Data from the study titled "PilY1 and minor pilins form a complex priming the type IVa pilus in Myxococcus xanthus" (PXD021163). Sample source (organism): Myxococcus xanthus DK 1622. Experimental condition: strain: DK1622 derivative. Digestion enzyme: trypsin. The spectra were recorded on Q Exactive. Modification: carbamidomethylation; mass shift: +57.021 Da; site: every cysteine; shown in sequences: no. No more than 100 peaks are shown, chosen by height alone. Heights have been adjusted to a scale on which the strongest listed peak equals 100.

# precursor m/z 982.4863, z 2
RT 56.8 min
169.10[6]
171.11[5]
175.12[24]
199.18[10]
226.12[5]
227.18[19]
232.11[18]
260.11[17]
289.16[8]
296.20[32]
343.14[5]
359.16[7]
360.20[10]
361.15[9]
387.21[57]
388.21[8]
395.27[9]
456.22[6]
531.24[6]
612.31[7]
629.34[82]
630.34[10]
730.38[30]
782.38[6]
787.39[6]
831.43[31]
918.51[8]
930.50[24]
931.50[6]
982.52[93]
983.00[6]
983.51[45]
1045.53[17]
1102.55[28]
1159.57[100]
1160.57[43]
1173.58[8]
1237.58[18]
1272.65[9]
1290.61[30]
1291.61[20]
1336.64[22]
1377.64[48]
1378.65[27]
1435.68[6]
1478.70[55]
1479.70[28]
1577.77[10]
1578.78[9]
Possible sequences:
  ILCVTSMGGDVTTPATANR - 99%
Mods: only the fixed ones
Matched intensity: 73%
Bond coverage: 15 of 18
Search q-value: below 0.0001
Observed mass: 1962.958 Da
Order not fixed by the main ion series: P14-T16
Assignments: y12 at 1159.57 | y6 at 629.34 | b3 at 387.21 | y15 at 1478.70 | y14 at 1377.64 | y12 13C at 1160.57 | y8 at 831.43 | y7 at 730.38 | y13 at 1290.61 | y15 13C at 1479.70 | y11 at 1102.55 | y14 13C at 1378.65 | y1 at 175.12 | y9 at 930.50 | y13 13C at 1291.61 | b2 at 227.18 | CV-CO internal at 232.11 | y10 at 1045.53 | CV internal at 260.11 | y16 at 1577.77 | y3 at 360.20 | a2 at 199.18 | y6 13C at 630.34 | CVT internal at 361.15 | y16 13C at 1578.78 | y2 at 289.16 | b3 13C at 388.21 | y6-NH3 at 612.31 | y9 13C at 931.50 | b7-H2O at 787.39 | PA internal at 169.10 | CVT-H2O internal at 343.14